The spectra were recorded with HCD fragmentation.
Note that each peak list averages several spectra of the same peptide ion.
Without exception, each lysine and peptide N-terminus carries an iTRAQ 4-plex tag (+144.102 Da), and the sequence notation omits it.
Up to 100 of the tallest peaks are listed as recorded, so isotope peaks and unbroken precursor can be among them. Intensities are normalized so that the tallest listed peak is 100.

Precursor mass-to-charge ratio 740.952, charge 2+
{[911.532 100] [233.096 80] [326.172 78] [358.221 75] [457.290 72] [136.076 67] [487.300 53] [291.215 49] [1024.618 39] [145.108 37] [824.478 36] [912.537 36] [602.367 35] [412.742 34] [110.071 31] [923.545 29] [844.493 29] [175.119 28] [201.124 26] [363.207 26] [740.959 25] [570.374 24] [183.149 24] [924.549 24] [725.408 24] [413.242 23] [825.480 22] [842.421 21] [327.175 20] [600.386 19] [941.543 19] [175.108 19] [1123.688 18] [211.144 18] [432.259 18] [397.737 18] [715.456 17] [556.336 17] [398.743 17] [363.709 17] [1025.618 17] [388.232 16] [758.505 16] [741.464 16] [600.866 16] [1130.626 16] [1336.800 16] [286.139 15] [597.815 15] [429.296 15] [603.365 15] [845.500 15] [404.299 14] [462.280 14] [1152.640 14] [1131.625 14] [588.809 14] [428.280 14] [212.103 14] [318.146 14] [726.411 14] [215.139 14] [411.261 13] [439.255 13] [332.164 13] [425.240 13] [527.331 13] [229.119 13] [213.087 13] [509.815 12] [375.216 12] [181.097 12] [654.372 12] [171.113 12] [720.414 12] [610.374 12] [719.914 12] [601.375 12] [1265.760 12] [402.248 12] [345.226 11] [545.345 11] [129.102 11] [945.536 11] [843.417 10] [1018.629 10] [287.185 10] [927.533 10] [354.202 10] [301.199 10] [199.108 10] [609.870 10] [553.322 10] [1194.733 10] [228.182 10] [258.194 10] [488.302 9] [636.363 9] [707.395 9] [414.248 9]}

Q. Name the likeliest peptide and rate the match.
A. AAAVLPVLDLAQR
Estimated probability: 0.99
Other candidates: none

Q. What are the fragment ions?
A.
tag ion	145.108
y1	175.119
b2	287.185
b3	358.221
LDLA internal	413.242
LDLA internal isotope	414.248
PVLD internal	425.240
a4	429.296
b4	457.290
y4	487.300
y4 isotope	488.302
b5	570.374
p++	740.959
p++ isotope	741.464
y8	911.532
y8 isotope	912.537
y9	1024.618
y9 isotope	1025.618
y10	1123.688
y11	1194.733
y12	1265.760

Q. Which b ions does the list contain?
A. b2, b3, b4 and b5.

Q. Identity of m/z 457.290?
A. The ion b4 gives the peak at m/z 457.290; it corresponds to the first 4 residues (AAAV), charge 1+.